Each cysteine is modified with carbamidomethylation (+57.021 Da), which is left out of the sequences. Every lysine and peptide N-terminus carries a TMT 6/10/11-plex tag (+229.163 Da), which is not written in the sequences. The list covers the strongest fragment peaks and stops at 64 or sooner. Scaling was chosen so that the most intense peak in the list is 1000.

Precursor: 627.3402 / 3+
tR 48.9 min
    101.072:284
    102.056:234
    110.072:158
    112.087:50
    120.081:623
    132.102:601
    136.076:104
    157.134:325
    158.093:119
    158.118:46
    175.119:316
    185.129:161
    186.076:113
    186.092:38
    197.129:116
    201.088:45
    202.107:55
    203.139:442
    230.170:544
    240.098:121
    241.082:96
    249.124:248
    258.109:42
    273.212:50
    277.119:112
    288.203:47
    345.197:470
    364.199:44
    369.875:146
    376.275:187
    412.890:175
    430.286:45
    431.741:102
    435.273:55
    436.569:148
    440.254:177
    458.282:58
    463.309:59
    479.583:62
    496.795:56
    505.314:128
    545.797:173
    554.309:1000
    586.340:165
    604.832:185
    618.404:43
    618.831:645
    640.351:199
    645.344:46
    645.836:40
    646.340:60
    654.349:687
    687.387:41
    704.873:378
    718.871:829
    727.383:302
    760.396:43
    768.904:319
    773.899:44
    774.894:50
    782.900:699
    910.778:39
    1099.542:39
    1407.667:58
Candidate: DLQHRLDEAEQLAL
Confidence: tentative
Next best: DLQHRLDEAEQIAL - tentative
Leucine and isoleucine cannot be told apart here.
Neutral mass: 1878.999 Da
Interpreted peaks under the best match: b7 2+ 554.31, b10 2+ 718.87, b11 2+ 782.90, b9 2+ 654.35, b8 2+ 618.83, y1 132.10, tag ion 230.17, b1 345.20, y2 203.14, imm Q 101.07, imm E 102.06, b5 2+ 440.25, b7-NH3 2+ 545.80, b3 586.34, y2-H2O 185.13, imm H 110.07, internal-EQ-H2O 240.10, b5-NH3 2+ 431.74, b9-NH3 2+ 13C 646.34, b2 458.28, b6 2+ 496.80, imm R-NH3 112.09, b9-H2O 2+ 645.34, a2 430.29, internal-EA 201.09, b11-H2O 2+ 773.90, internal-EQ 258.11, b9-NH3 2+ 645.84

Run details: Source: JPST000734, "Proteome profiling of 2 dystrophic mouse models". The sample material stems from Mus musculus. Sample conditions: strain: C57BL/6 background; material: tibialis anterior muscle; health: mixed: healthy and Duchenne muscular dystrophy models; time: 80 weeks of age; multiplexed genotypes: wild type, mdx, mdx52 (3 mice each); fraction: IEF fraction 29. Proteolysis: trypsin. MS instrument: Q Exactive | fragmentation: HCD.